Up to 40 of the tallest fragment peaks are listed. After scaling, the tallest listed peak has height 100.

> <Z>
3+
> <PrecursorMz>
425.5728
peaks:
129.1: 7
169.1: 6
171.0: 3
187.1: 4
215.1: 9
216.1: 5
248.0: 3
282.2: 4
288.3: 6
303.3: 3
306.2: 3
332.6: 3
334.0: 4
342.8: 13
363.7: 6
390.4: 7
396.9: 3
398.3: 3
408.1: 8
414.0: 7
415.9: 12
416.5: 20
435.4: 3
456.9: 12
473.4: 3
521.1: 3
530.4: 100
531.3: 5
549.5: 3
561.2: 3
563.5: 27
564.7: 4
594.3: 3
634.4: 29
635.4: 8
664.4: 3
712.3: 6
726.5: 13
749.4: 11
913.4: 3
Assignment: SKFWYFLRK (high)
Molecular formula: C65H91N15O12 | Mass error: -0.5 ppm | Explained intensity: 54% | Bond coverage: 7 of 8 | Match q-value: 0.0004 | Order not shown by the fragments: R8-K9
What each peak is:
y2 +RK 303.3
y3 +L 416.5
y4 +F 563.5
y4++ 282.2
y5 +Y 726.5
y5++ 363.7
y6++ +W 456.9
y7++ +F 530.4
y8++ +K 594.3
b5 712.3
y1-H2O 129.1
y3-H2O 398.3

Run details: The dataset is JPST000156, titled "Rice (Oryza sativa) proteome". The biological source of the sample is Oryza sativa. Conditions of this sample: material: undifferentiated cultured cells; extract: tryptic digest. Digestion: trypsin. MS used: LTQ Orbitrap. Fragment masses are of low resolution, good to about 0.5 m/z.